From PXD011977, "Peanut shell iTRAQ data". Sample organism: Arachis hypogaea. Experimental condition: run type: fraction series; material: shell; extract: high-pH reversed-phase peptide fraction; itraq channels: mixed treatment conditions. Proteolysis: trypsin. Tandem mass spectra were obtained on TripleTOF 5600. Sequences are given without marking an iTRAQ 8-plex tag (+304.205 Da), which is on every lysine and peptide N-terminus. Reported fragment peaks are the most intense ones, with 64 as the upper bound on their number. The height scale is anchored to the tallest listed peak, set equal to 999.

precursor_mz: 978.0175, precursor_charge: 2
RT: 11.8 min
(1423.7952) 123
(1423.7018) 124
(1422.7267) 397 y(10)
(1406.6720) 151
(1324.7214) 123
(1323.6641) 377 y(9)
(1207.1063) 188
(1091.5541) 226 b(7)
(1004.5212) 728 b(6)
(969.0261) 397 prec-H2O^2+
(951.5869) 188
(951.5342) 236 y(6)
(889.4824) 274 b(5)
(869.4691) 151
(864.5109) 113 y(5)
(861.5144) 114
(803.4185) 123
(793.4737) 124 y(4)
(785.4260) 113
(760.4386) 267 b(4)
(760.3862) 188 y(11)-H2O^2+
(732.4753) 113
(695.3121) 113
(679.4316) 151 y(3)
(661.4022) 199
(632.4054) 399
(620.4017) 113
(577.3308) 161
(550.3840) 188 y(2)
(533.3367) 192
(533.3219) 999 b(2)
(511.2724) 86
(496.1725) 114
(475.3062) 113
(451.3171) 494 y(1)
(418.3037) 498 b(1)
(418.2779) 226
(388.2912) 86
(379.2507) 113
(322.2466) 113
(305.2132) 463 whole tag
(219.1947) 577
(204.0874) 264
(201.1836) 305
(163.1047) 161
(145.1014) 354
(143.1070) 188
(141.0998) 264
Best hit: IDVQEDSANEVK
Reliability: very strong, 99%
Chemical formula: C69[13C]14H139N21[15N]2O30
Calculated mass: 1954.0469 Da
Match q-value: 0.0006